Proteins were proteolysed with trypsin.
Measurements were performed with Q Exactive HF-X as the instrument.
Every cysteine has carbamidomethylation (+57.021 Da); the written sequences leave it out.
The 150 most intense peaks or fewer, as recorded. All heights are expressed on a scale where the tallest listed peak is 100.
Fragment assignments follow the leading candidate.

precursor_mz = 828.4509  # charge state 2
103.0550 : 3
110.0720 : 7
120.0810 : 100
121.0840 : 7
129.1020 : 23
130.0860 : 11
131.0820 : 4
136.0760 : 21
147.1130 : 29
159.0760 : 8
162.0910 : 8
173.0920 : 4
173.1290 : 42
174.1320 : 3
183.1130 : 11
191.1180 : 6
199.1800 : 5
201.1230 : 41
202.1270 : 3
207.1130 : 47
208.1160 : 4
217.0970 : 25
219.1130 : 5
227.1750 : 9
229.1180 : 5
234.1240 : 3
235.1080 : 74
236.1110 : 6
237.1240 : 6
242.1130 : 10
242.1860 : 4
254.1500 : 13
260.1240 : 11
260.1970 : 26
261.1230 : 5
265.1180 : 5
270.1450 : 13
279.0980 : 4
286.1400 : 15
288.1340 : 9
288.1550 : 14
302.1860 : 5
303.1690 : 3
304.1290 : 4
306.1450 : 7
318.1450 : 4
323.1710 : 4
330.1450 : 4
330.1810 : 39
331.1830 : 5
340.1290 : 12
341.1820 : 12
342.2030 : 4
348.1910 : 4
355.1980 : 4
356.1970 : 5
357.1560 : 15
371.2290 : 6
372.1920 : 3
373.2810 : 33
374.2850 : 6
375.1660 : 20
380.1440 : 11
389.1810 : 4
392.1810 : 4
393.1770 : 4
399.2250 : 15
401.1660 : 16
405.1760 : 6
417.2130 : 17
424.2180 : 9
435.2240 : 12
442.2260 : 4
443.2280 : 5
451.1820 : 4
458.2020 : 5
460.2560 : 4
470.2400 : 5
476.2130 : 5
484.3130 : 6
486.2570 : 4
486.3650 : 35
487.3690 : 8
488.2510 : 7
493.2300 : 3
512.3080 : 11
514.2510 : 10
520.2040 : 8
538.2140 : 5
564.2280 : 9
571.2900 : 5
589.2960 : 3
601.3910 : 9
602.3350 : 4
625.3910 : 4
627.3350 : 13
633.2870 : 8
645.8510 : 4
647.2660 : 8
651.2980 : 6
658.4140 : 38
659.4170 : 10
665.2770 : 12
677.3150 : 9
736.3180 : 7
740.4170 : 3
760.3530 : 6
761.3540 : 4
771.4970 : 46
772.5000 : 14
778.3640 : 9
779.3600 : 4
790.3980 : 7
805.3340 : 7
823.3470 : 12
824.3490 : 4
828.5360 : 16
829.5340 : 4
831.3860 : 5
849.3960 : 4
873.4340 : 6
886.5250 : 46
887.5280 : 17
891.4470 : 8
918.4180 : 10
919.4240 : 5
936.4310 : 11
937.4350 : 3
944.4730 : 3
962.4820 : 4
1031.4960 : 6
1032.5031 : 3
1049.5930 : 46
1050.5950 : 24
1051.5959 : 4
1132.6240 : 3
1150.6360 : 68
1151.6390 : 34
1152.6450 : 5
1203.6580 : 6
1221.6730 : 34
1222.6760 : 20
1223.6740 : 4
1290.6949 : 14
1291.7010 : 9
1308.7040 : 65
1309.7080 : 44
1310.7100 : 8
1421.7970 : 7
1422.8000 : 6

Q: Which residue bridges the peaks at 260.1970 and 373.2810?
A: The interval measures 113.0840 and matches leucine or isoleucine (L/I), residue mass 113.0841.

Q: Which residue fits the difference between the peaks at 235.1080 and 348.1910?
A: The gap comes to 113.0830. The residue that fits is leucine or isoleucine (L/I), residue mass 113.0841.

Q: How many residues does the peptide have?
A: 15 residues long.

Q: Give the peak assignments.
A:
m/z 120.0810: imm(F)
m/z 235.1080: b_2+
m/z 1150.6360: y_10+
m/z 1308.7040: y_12+
m/z 207.1130: a_2+
m/z 1049.5930: y_9+
m/z 771.4970: y_7+
m/z 886.5250: y_8+
m/z 1309.7080: y_12+ iso1
m/z 173.1290: internal SI-CO
m/z 201.1230: internal SI
m/z 330.1810: b_3-H2O+
m/z 658.4140: y_6+
m/z 486.3650: y_4+
m/z 1151.6390: y_10+ iso1
m/z 1221.6730: y_11+
m/z 373.2810: y_3+
m/z 147.1130: y_1+
m/z 260.1970: y_2+
m/z 217.0970: b_2-H2O+
m/z 1050.5950: y_9+ iso1
m/z 129.1020: y_1-H2O+
m/z 136.0760: imm(Y)
m/z 1222.6760: y_11+ iso1
m/z 887.5280: y_8+ iso1
m/z 417.2130: b_4-H2O+
m/z 401.1660: internal DLGD
m/z 399.2250: internal LGDI
m/z 286.1400: internal DLG
m/z 1290.6949: y_12-H2O+
m/z 772.5000: y_7+ iso1
m/z 288.1550: internal SIS
m/z 270.1450: internal SIS-H2O
m/z 435.2240: b_4+
m/z 130.0860: y_1-NH3+
m/z 380.1440: internal TYD
m/z 260.1240: internal SAT
m/z 183.1130: internal SI-H2O
m/z 242.1130: internal SAT-H2O
m/z 659.4170: y_6+ iso1
m/z 601.3910: y_5+
m/z 227.1750: internal IL
m/z 1291.7010: y_12-H2O+ iso1
m/z 1310.7100: y_12+ iso2
m/z 159.0760: internal SA
m/z 487.3690: y_4+ iso1
m/z 121.0840: imm(F) iso1
m/z 488.2510: b_5-H2O+
m/z 1421.7970: y_13+
m/z 237.1240: internal TY-CO
m/z 374.2850: y_3+ iso1
m/z 236.1110: b_2+ iso1
m/z 1422.8000: y_13+ iso1
m/z 1203.6580: y_11-H2O+
m/z 199.1800: internal IL-CO
m/z 229.1180: internal DL
m/z 331.1830: b_3-H2O+ iso1
m/z 1152.6450: y_10+ iso2
m/z 265.1180: internal TY
m/z 1223.6740: y_11+ iso2
m/z 1051.5959: y_9+ iso2
m/z 342.2030: internal DIL
m/z 348.1910: b_3+
m/z 131.0820: internal SA-CO
m/z 208.1160: a_2+ iso1
m/z 392.1810: internal YDL
m/z 602.3350: y_11-H2O++
m/z 451.1820: internal ATYD
m/z 242.1860: y_2-H2O+
m/z 173.0920: internal AT
m/z 279.0980: internal YD
m/z 645.8510: y_12-H2O++
m/z 1132.6240: y_10-H2O+
m/z 493.2300: internal TYDL
m/z 202.1270: internal SI iso1
m/z 589.2960: b_6-H2O+
m/z 174.1320: internal SI-CO iso1

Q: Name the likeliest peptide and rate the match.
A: FSISATYDLGDILLK, 99%

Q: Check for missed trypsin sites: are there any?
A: It has none.

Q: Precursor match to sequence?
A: Referenced to the computed m/z of 828.4482, the error is +3.3 ppm.

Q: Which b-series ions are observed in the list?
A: b2, b3 and b4.

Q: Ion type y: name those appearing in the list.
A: y1, y2, y3, y4, y5, y6, y7, y8, y9, y10, y11, y12 and y13.